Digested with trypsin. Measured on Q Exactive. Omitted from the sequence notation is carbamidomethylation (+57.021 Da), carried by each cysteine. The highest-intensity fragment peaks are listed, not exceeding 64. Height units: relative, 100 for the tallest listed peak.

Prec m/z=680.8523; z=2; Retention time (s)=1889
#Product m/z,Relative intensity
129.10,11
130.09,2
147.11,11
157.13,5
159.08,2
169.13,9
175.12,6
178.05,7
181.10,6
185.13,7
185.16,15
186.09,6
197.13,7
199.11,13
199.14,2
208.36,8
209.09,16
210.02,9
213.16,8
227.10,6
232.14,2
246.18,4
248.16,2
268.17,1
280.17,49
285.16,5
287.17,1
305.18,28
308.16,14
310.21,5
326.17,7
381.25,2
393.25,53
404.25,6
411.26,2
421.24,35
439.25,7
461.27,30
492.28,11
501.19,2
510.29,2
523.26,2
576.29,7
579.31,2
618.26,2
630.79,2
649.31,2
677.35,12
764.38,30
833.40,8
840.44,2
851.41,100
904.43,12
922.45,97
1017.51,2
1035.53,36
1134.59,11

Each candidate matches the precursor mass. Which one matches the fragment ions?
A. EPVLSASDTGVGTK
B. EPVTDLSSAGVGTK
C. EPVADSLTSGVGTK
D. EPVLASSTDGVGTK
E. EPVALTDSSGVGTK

D, sequence EPVLASSTDGVGTK.

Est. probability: 99%
What each peak is: 851.41 [y9], 922.45 [y10], 1035.53 [y11], 421.24 [b4-H2O], 764.38 [y8], 461.27 [y5], 305.18 [y3], 209.09 [b2-H2O], 185.16 [internal VL-CO], 308.16 [b3-H2O], 199.11 [a2], 677.35 [y7], 904.43 [y10-H2O], 492.28 [b5-H2O], 129.10 [y1-H2O], 1134.59 [y12], 147.11 [y1], 169.13 [internal PV-CO], 833.40 [y9-H2O], 213.16 [internal VL], 326.17 [b3], 576.29 [y6], 439.25 [b4], 185.13 [internal LA], 197.13 [internal PV], 227.10 [b2], 404.25 [y4], 157.13 [internal LA-CO], 310.21 [internal PVL], 130.09 [y1-NH3], 510.29 [b5], 248.16 [y2], 381.25 [internal PVLA], 159.08 [internal AS], 1017.51 [y11-H2O], 411.26 [a4], 579.31 [b6-H2O], 287.17 [y3-H2O]